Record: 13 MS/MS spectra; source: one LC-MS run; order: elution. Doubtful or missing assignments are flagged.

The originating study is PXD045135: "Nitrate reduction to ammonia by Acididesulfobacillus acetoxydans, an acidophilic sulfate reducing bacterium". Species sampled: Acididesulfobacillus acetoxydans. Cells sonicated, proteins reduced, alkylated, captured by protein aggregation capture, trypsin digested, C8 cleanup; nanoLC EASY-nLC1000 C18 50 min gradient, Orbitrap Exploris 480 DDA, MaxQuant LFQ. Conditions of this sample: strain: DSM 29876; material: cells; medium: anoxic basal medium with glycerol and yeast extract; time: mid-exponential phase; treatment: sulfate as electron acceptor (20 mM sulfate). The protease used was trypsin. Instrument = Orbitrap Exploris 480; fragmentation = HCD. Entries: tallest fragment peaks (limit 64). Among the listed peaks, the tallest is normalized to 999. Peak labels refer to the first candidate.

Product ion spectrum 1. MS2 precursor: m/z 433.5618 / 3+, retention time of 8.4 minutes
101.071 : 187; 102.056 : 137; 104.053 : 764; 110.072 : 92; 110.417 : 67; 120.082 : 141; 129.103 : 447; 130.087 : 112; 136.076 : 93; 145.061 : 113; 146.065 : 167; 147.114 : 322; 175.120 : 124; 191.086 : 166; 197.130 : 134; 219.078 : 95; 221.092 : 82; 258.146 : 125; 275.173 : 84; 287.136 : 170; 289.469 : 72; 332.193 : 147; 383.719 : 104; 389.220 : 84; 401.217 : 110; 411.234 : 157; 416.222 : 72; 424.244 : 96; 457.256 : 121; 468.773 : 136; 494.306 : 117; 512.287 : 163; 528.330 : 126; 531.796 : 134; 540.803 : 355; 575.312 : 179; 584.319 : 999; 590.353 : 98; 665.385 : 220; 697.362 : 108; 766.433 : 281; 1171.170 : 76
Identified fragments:
104.05,immonium M
540.80,y_11++
766.43,y_8
191.09,a_2
512.29,y_10++
531.80,y_11-H2O++
175.12,y_1
383.72,y_8++
219.08,b_2
110.07,immonium H
Candidates, best first: {"SMGTRGHLGGVAR": "speculative"}
Precursor neutral mass: 1297.664 Da

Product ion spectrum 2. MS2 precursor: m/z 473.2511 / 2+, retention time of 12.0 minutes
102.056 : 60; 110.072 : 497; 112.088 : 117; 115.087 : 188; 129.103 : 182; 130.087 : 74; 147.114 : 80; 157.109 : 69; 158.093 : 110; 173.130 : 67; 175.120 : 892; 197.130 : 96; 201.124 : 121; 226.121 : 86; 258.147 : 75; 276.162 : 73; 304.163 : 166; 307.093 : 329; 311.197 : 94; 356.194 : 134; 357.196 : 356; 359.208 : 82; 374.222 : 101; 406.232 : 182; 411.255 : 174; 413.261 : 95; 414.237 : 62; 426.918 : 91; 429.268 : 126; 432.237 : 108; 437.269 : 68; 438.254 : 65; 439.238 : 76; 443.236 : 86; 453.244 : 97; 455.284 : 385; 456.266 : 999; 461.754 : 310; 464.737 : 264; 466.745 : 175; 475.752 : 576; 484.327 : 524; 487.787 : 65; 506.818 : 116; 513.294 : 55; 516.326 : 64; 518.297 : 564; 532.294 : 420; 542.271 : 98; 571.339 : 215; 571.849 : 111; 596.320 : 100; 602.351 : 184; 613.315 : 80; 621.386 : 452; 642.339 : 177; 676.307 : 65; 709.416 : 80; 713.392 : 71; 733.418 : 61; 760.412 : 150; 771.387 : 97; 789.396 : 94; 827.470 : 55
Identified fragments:
175.12,y_1
464.74,parent-NH3++
642.34,b_5
304.16,y_2
112.09,immonium R-NH3
158.09,y_1-NH3
771.39,b_6
789.40,y_6
157.11,y_1-H2O
676.31,y_5
102.06,immonium E
513.29,b_4
Candidates, best first: {"RLGWEER": "fair"}
Precursor neutral mass: 944.488 Da

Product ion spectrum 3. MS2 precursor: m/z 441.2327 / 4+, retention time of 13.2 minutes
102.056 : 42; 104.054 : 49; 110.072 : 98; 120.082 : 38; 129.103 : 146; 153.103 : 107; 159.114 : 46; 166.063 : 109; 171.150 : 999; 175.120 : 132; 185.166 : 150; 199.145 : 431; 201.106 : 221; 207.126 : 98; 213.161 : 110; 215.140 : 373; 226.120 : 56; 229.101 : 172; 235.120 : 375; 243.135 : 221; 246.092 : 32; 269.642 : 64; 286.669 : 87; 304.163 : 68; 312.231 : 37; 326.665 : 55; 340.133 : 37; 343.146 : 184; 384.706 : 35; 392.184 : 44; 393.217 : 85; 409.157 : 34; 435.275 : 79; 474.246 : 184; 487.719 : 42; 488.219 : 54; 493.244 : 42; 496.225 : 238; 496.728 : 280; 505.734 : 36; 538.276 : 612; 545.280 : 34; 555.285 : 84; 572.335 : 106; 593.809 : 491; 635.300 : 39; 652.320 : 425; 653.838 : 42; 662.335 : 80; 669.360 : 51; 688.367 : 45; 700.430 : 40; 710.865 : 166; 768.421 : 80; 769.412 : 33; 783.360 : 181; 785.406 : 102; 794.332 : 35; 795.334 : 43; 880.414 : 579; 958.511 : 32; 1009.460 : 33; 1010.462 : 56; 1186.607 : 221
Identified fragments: -
Candidates, best first: no confident match
Precursor neutral mass: 1760.902 Da
Part of the spectrum fits: VVLEPMNPHER (3+, m/z 440.90): y_1 175.12, b_2 199.15, y_2 304.16, y_4 538.28, y_5 652.32, b_6 669.36, y_6 783.36, y_7 880.41

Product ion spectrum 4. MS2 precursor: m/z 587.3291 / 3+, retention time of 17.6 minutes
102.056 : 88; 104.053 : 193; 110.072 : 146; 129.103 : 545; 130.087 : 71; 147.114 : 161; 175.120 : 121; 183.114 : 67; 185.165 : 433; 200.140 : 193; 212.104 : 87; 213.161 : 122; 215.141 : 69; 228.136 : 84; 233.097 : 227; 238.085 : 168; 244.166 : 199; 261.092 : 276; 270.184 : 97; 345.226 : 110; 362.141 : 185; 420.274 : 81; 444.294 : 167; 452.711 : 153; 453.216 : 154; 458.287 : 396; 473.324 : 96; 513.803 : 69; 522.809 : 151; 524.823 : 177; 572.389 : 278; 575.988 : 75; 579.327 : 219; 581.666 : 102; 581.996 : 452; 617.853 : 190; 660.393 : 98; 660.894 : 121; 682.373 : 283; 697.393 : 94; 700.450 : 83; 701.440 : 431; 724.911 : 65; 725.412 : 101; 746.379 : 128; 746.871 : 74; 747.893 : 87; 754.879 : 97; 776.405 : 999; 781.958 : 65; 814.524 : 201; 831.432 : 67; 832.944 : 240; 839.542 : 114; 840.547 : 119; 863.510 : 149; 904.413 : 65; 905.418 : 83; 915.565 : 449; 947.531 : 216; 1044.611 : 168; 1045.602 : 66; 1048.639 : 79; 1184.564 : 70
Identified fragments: -
Candidates, best first: no confident match
Precursor neutral mass: 1758.965 Da

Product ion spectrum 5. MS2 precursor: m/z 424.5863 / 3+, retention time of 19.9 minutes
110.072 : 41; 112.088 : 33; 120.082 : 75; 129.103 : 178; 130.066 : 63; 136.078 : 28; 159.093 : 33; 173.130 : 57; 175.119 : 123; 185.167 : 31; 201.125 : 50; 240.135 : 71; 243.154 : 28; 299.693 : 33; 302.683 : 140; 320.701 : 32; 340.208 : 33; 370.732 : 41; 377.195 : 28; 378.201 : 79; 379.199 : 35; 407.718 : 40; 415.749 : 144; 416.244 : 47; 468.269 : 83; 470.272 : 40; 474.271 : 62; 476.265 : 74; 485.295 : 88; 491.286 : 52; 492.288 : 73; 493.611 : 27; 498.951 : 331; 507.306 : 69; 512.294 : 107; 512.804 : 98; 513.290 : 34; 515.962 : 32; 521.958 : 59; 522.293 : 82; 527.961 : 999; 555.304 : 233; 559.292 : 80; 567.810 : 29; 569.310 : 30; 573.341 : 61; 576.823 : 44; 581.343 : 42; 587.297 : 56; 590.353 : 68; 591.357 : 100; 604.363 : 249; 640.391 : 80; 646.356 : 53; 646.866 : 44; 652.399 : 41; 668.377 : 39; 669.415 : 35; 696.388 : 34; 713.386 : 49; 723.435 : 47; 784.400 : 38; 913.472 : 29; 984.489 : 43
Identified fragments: -
Candidates, best first: unassigned
Precursor neutral mass: 1270.737 Da

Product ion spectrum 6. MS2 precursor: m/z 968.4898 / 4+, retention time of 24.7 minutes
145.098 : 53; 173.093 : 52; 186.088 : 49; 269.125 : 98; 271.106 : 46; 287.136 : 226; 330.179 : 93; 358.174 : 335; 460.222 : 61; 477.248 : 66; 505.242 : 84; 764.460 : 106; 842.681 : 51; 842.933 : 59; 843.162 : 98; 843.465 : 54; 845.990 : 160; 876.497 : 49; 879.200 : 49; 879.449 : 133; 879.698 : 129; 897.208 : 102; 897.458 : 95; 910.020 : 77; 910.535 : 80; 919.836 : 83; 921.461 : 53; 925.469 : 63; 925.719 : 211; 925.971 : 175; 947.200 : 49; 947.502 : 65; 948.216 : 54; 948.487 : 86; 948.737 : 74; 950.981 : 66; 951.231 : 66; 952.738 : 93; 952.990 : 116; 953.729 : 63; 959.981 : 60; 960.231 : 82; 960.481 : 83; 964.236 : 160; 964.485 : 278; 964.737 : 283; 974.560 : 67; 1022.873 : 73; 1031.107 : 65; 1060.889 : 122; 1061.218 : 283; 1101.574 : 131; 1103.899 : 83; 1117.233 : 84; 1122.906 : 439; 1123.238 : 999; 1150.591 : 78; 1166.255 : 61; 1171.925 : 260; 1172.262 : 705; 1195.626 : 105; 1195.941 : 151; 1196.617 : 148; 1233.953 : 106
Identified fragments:
1123.24,y_29+++ isotope
1172.26,y_30+++ isotope
1122.91,y_29+++
358.17,b_4
1171.93,y_30+++
287.14,b_3
269.13,b_3-H2O
330.18,a_4
505.24,b_5
910.02,y_16++
477.25,a_5
145.10,a_2
173.09,b_2
Candidates, best first: {"ATNAFGENYM(+15.99)ETHNDVLEKYGK(+42.01)YGLAKPTPANLR": "speculative", "ATNAFGENYM(+15.99)ETHNDVLEKYGKYGLAK(+42.01)PTPANLR": "speculative", "ATNAFGENYM(+15.99)ETHNDVLEK(+42.01)YGKYGLAKPTPANLR": "speculative"}
Precursor neutral mass: 3869.930 Da

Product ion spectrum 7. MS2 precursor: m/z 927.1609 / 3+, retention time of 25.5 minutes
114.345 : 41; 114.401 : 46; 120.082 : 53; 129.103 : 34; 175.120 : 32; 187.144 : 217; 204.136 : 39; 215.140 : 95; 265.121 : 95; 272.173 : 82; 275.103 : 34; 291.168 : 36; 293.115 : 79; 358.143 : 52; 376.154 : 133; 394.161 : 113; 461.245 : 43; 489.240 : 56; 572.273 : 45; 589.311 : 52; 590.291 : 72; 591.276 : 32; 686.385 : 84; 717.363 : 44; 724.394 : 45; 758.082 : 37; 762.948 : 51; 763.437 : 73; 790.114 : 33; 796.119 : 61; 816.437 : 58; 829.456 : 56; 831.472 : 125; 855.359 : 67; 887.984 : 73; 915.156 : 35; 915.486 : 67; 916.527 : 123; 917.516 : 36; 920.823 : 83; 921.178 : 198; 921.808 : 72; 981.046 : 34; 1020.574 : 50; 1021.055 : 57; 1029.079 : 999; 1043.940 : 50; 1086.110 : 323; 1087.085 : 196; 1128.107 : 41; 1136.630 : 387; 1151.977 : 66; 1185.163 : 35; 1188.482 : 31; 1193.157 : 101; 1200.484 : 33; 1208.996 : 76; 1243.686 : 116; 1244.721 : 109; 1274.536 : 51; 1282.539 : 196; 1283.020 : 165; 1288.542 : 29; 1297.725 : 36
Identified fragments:
1029.08,y_20++
1136.63,y_22++
1086.11,y_21++
187.14,internal TL-CO
1087.09,b_20-NH3++
376.15,b_3-H2O
831.47,y_16++
916.53,y_18++
1243.69,y_24++
394.16,b_3
1193.16,y_23++
215.14,internal TL
265.12,a_2
920.82,parent-H2O+++
293.12,b_2
590.29,b_5-H2O
816.44,y_8
489.24,b_4-H2O
589.31,y_6
762.95,y_15++
1020.57,y_20-NH3++
572.27,y_6-NH3
717.36,y_7
1128.11,y_22-NH3++
1297.73,y_13
275.10,b_2-H2O
175.12,y_1
Candidates, best first: {"EYTLTNPQGLHARPASLLVQAAGQSR as its M+1 isotope": "good"}
Explained intensity: 62%; Precursor neutral mass: 2778.461 Da (M+1 peak)

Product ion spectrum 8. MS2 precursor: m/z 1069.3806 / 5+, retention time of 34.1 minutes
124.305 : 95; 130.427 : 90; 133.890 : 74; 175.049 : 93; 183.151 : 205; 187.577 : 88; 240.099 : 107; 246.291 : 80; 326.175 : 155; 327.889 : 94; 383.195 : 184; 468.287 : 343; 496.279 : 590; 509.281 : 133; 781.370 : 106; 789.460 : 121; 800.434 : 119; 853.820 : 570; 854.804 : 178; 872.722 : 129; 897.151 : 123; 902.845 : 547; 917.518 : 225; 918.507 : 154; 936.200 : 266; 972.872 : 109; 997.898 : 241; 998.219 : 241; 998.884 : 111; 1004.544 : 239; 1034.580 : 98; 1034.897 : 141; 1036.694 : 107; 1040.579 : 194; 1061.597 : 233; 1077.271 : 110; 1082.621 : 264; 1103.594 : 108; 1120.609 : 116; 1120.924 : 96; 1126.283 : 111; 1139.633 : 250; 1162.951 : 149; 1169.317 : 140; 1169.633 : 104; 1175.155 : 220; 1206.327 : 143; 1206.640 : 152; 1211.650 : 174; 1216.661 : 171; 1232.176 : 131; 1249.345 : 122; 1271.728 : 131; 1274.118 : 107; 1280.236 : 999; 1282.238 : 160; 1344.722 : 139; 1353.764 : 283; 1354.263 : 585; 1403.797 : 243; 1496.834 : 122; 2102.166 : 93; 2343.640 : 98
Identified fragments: -
Candidates, best first: no confident match
Precursor neutral mass: 5341.867 Da

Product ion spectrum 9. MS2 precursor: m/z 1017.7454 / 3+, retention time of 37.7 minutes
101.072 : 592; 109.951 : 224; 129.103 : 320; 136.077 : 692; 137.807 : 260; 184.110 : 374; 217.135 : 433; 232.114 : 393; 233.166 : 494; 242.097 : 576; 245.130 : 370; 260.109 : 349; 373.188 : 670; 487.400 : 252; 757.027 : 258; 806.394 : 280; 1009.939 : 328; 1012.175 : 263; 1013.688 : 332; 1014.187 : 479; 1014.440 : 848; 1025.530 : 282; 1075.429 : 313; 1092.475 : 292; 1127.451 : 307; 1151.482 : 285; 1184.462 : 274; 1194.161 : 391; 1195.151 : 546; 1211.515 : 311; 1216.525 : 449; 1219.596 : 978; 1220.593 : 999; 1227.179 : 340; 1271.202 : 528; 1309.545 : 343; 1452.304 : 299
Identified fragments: -
Candidates, best first: no peptide assigned
Precursor neutral mass: 3050.214 Da

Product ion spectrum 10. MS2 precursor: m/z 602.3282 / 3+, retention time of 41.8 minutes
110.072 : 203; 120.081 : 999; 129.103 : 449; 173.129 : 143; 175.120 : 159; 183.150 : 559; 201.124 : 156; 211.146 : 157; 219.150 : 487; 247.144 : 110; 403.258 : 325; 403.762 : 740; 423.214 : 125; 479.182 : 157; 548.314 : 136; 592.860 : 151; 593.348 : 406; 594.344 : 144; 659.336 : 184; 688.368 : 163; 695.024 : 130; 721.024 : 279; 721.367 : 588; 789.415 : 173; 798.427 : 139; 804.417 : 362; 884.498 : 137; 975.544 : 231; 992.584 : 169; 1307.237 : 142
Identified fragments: -
Candidates, best first: no peptide assigned
Precursor neutral mass: 1803.963 Da

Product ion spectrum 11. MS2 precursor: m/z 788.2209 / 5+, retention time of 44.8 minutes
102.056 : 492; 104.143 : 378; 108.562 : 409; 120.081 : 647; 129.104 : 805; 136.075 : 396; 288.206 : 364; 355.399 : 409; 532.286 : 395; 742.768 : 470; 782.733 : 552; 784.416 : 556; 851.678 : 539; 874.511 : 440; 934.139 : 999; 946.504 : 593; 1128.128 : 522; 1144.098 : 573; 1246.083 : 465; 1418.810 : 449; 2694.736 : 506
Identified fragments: -
Candidates, best first: no reliable match
Precursor neutral mass: 3936.068 Da

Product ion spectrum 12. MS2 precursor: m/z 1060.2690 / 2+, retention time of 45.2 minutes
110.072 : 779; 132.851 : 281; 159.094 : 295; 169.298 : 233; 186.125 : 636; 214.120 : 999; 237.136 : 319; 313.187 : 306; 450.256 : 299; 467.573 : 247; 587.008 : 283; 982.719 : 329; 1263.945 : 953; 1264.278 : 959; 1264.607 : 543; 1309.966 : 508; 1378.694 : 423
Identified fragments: -
Candidates, best first: not identified
Precursor neutral mass: 2118.523 Da

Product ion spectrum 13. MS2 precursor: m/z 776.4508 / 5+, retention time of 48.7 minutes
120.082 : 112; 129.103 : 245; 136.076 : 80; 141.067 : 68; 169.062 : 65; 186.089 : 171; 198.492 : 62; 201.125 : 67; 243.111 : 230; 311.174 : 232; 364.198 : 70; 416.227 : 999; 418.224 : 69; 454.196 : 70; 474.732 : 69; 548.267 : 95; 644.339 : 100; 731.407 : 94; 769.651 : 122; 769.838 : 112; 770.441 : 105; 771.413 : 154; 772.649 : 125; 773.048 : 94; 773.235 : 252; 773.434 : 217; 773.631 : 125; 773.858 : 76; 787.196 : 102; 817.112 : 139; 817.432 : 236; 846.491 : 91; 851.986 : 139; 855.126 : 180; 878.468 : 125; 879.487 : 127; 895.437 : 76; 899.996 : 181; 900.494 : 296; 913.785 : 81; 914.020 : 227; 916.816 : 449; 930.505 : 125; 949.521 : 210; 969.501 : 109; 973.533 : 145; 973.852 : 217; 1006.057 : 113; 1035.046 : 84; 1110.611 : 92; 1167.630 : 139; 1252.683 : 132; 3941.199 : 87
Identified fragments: -
Candidates, best first: none found
Precursor neutral mass: 3877.218 Da